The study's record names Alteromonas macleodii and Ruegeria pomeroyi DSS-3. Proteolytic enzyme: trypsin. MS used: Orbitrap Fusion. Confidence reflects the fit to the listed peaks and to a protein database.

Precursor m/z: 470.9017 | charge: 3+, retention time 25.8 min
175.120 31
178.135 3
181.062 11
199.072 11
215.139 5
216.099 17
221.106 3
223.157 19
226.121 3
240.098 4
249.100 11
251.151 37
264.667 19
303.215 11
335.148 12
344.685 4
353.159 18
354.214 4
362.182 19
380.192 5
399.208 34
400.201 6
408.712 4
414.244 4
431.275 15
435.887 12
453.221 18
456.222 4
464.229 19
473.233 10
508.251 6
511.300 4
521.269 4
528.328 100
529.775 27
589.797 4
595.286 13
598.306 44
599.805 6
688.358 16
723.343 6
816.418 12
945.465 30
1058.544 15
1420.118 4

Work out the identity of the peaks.
175.120 y1+ +R, 303.215 y2+ +K, 431.275 y3+ +Q, 528.328 y4+ +P, 264.667 y4++, 688.358 y5+ +C(cam), 344.685 y5++, 816.418 y6+ +Q, 408.712 y6++, 945.465 y7+ +E, 473.233 y7++, 1058.544 y8+ +L, 529.775 y8++, 598.306 y9++ +H, 399.208 y9+++, 216.099 b2+ +SQ, 353.159 b3+ +H, 595.286 b5+ +LE, 723.343 b6+ +Q, 414.244 y3-NH3+, 511.300 y4-NH3+, 400.201 y6-NH3++, 464.229 y7-H2O++, 589.797 y9-NH3++, 199.072 b2-NH3+, 335.148 b3-H2O+, 223.157 internal HL-CO, 226.121 internal PQ, 251.151 internal HL, 354.214 internal PQK, 362.182 internal HLE-H2O, 380.192 internal HLE, 508.251 internal QHLE

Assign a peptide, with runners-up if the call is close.
SQHLEQC(cam)PQKR
Confidence: 99%
Also possible: none